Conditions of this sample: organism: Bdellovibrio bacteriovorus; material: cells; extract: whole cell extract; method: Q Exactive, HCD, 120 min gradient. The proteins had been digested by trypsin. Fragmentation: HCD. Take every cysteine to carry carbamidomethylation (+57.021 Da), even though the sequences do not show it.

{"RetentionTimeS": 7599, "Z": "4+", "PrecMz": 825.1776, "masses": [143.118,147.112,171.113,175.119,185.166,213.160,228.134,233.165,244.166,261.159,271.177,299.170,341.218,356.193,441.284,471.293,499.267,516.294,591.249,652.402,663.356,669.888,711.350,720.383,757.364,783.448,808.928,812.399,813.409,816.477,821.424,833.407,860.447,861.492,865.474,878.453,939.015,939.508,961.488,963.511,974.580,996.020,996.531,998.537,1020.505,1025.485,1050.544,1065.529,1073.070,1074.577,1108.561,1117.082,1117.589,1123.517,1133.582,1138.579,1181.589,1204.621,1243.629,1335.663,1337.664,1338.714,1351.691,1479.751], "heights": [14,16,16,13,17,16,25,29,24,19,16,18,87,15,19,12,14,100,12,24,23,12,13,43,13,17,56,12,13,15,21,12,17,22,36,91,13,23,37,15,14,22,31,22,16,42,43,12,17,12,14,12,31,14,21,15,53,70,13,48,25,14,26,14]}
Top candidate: LGPEWQTPGVNGANFIYDINHLAYRPNLK
How sure: high
Molecular formula: C152H225N41O42
Theoretical neutral mass: 3296.6731 Da
Matched intensity: 23%
Backbone bonds with an ion: 13 of 28
From protein: NADH-quinone oxidoreductase subunit I (nuoI, Q6MIR9)
Protein's organism: Bdellovibrio bacteriovorus
Stretches of unproven order: L1-G2, P3-Q6, P8-V10, N11-A13, Y17-D18, I19-H21, A23-R25, P26-L28
Assignments:
a2	143.118
y1	147.112
b2	171.113
y4	471.293
y11^2	669.888
b6	711.350
y13^2	808.928
b7	812.399
y7	861.492
y14^2	865.474
y15^2	939.015
y15^2+i	939.508
y8	974.580
y16^2	996.020
b10	1065.529
y19-17^2	1108.561
y19^2	1117.082
y19^2+i	1117.589
y22^2	1243.629